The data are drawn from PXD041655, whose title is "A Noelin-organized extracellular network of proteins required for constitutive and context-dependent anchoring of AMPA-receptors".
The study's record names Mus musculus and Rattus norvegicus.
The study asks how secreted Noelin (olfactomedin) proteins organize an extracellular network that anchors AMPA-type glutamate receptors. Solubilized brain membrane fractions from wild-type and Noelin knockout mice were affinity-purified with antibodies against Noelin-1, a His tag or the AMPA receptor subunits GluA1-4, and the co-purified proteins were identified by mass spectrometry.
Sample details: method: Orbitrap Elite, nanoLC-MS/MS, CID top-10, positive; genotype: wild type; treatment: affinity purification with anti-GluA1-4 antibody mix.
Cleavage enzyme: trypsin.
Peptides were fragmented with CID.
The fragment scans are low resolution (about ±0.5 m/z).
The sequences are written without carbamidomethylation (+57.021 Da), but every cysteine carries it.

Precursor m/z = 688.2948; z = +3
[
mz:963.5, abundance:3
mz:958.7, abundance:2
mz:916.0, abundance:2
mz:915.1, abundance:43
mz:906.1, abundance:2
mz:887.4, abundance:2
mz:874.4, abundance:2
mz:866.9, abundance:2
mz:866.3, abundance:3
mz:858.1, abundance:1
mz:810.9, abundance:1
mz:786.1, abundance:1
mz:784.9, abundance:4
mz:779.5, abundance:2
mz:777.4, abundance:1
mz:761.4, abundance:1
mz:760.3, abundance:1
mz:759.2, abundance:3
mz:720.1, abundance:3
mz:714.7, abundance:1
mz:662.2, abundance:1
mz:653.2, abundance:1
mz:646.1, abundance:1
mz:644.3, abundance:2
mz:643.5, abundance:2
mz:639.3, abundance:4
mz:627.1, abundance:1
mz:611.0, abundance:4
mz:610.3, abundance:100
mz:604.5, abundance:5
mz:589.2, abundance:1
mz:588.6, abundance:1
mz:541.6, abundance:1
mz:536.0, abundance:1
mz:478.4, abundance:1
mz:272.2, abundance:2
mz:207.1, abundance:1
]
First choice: FSPYEWHLEDN(deam)NEEPR (strong, 85%) / FSPYEWHLEDNN(deam)EEPR (very weak, 10%)
The site of the modification is ambiguous.
Mods: deamidation on N11
Formula: C92H123N23O32
Calculated mass: 2061.8704 Da
Intensity explained: 78%
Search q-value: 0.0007
Precursor neutral mass: 2061.863 Da
Order taken from the database: W6-D10, N12-R16
Fragment matches, assuming the first: y5+ 644.3 | y6+ +N(deam) 759.2 | y11++ 720.1 | y12++ +E 784.9 | y13++ +Y 866.3 | y14++ +P 915.1 | y14+++ 610.3 | y15+++ +S 639.3 | b14-H2O++ 887.4 | y6+ iso1 760.3